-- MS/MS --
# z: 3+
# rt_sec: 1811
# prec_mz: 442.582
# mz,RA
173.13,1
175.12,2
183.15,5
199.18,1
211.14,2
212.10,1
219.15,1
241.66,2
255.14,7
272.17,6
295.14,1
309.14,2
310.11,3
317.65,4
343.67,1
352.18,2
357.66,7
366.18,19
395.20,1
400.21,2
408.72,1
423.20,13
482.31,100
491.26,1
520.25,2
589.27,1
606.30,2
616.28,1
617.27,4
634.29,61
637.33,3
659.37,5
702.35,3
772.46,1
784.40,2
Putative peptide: DGHLPNPLPIPR
Chance of being right: 99%
Monoisotopic mass: 1324.7252 Da
Explained intensity: 90%
Protein: histidine kinase (arlS1, A0A0D8FXY9)
Protein's organism: Ferrimicrobium acidiphilum
Neutral mass: 1324.724 Da
Stretches of unproven order: D1-H3, P9-I10
Marked peaks: y1 at 175.12, LP-CO internal at 183.15, LP internal at 211.14, b4^2+ at 212.10, y4^2+ at 241.66, y2-NH3 at 255.14, y2 at 272.17, b6-NH3^2+ at 309.14, b3 at 310.11, b6^2+ at 317.65, b7-NH3^2+ at 357.66, b7^2+ at 366.18, a4 at 395.20, b4 at 423.20, y4 at 482.31, b5 at 520.25, a6 at 606.30, b6-H2O at 616.28, b6-NH3 at 617.27, b6 at 634.29

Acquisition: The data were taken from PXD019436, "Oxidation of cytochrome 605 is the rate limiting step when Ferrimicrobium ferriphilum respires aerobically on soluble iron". The biological material was derived from Ferrimicrobium acidiphilum DSM 19497. Sample conditions: strain: DSM 19497; material: cells. The enzyme used for digestion was trypsin. Mass spectrometer Orbitrap Fusion, fragmentation HCD.